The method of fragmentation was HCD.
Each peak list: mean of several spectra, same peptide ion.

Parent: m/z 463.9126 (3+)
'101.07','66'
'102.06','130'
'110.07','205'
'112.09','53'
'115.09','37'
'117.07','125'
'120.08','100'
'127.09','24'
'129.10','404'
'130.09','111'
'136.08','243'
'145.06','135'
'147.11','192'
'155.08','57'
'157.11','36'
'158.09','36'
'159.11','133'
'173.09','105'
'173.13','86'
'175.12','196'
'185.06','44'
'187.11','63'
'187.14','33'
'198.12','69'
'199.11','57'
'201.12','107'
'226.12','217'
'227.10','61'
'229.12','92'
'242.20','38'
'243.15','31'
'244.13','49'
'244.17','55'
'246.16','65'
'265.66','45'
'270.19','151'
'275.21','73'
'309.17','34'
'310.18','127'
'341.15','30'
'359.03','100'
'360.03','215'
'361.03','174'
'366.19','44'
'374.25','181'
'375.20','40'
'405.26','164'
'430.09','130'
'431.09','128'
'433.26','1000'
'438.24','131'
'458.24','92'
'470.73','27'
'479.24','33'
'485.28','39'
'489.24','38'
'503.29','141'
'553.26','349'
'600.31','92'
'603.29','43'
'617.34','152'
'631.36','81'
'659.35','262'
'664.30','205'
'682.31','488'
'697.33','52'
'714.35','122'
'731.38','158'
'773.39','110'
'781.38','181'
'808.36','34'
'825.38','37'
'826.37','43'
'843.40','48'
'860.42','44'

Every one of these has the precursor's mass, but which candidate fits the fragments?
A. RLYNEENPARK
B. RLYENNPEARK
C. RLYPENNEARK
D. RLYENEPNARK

C, which is RLYPENNEARK. b and y ion matches: 6 for A, 7 for B, 14 for C and 6 for D.

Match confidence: 99%
Ions assigned: y1 = 147.11; y3 = 374.25; y4 = 503.29; y5 = 617.34; y5^2+ = 309.17; y6 = 731.38; y6^2+ = 366.19; y7 = 860.42; y8^2+ = 479.24; b2 = 270.19; b3 = 433.26; b4^2+ = 265.66; b5 = 659.35; b6 = 773.39; y1-H2O = 129.10; y1-NH3 = 130.09; y4-H2O = 485.28; y4-H2O^2+ = 243.15; y5-NH3 = 600.31; y6-NH3 = 714.35; y7-NH3 = 843.40; y8-NH3^2+ = 470.73; b2-NH3^2+ = 127.09; a2 = 242.20; a3 = 405.26; a5 = 631.36; precursor-NH3^3+ = 458.24; int. PEN = 341.15; imm(E) = 102.06; imm(R-NH3) = 112.09; imm(Y) = 136.08